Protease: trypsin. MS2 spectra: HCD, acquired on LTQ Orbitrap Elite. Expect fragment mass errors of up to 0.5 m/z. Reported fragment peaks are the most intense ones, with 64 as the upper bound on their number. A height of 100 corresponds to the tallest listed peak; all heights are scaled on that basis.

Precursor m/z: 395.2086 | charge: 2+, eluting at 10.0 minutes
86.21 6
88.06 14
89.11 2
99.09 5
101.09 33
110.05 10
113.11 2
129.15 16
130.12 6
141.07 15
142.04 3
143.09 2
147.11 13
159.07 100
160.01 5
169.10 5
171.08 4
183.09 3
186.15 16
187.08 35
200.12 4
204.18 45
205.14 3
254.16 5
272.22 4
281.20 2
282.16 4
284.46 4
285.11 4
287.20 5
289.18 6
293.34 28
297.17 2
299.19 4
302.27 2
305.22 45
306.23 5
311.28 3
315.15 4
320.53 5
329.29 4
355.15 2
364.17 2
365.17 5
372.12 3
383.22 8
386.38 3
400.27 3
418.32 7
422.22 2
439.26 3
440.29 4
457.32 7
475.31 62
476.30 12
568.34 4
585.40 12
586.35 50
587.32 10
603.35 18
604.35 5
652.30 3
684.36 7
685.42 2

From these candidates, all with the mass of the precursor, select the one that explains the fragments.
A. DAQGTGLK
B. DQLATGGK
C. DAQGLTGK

Final answer: C, DAQGLTGK. b and y ions that find a matching peak: 8 for A, 3 for B and 11 for C.

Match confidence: very high, 99%
Identified fragments:
mz,ion
86.21,imm L/I
88.06,a1
129.15,y1-H2O
147.11,y1
159.07,a2
169.10,b2-H2O
186.15,y2-H2O
187.08,b2
204.18,y2
293.34,y6-H2O 2+
297.17,b3-H2O
305.22,y3
315.15,b3
355.15,b4-NH3
372.12,b4
400.27,y4-H2O
418.32,y4
475.31,y5
476.30,y5 isotope
568.34,b6-H2O
585.40,y6-H2O
586.35,b6
587.32,b6 isotope
603.35,y6
604.35,y6 isotope